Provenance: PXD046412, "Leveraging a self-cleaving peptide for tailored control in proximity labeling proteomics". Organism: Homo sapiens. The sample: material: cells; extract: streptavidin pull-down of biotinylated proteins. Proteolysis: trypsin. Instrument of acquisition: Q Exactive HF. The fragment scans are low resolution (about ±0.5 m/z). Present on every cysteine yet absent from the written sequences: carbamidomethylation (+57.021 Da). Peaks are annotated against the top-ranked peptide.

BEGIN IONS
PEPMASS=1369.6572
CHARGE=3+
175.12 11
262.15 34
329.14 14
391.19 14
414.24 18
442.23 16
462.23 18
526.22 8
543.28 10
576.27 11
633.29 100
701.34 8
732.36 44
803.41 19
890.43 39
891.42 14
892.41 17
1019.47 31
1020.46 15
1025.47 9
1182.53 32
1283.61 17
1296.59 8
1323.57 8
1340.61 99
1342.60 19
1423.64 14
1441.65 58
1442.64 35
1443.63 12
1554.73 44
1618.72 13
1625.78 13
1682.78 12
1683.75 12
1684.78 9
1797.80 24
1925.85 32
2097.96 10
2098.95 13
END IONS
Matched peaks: no ion series assigned
Top hit: none found
Precursor neutral mass: 4105.950 Da